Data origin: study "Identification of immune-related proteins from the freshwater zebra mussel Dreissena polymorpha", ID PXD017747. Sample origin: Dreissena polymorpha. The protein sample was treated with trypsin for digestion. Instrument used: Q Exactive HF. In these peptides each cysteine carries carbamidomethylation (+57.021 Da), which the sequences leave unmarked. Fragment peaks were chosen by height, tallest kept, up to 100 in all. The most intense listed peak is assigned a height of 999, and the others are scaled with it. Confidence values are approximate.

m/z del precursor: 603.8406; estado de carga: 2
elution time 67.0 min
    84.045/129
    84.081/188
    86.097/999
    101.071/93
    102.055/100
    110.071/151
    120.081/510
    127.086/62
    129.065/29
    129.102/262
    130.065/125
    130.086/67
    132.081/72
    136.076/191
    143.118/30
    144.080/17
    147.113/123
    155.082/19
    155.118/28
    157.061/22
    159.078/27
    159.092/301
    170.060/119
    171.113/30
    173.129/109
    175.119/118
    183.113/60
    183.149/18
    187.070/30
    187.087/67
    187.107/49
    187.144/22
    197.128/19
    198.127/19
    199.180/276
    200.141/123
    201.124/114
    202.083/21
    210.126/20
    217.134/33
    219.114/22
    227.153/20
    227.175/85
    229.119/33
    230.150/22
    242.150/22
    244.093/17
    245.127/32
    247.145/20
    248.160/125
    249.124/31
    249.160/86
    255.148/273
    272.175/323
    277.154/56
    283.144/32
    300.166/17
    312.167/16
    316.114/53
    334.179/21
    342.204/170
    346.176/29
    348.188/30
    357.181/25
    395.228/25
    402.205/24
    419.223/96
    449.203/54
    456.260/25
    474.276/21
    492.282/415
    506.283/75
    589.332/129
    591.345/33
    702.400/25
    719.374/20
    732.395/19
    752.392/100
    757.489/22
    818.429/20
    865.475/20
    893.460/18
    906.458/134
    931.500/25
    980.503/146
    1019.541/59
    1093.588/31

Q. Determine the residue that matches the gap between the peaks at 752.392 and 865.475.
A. The gap amounts to 113.083; the matching residue is leucine or isoleucine (L/I) at residue mass 113.084.

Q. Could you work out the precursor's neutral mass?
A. Subtract 1.00728 from the m/z and multiply the result by 2: 1205.667 Da.

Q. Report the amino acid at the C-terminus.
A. Lysine, i.e. K.

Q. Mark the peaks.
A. 84.08 (Imm-K-NH3), 86.10 (Imm-L/I), 129.10 (y1-H2O), 130.09 (y1-NH3), 136.08 (Imm-Y), 147.11 (y1), 199.18 (a2), 227.18 (b2), 242.15 (int(GIA)), 342.20 (b3), 348.19 (y3), 419.22 (y4), 449.20 (int(DLYG)), 589.33 (y6), 752.39 (y7), 865.48 (y8), 980.50 (y9), 1093.59 (y10)

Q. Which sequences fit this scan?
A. ILDLYGIANSK, probability 99%
Probable second peptide in the scan: WLGEEVPFTK (2+), giving 248.16 (y2), 395.23 (y3), 492.28 (y4), 591.35 (y5), 906.46 (y8), 1019.54 (y9)